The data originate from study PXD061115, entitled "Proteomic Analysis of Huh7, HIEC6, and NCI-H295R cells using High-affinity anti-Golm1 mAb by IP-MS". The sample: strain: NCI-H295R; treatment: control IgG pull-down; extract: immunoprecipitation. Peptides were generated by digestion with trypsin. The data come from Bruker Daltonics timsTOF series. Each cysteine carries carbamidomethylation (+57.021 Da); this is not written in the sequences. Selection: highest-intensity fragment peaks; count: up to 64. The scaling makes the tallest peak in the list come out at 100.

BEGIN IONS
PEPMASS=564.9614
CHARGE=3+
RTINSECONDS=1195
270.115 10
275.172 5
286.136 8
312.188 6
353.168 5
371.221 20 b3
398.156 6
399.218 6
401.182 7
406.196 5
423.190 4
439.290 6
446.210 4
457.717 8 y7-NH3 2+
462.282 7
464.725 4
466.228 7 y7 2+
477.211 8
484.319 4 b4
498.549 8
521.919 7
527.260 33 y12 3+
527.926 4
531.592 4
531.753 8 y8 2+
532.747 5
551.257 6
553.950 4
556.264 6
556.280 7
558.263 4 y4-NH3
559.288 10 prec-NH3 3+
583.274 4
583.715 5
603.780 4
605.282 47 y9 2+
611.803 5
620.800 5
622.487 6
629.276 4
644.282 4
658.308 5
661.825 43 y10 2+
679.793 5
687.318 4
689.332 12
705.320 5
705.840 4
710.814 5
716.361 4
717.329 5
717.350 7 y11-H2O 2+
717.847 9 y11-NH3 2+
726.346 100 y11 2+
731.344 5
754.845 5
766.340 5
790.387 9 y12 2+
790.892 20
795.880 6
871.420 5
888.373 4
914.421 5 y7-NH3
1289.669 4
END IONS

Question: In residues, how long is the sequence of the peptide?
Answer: It contains 13 residues.

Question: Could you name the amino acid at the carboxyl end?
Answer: R, that is, arginine.

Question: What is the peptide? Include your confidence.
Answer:
1. LKEIFMQVEDERR	firm, 99%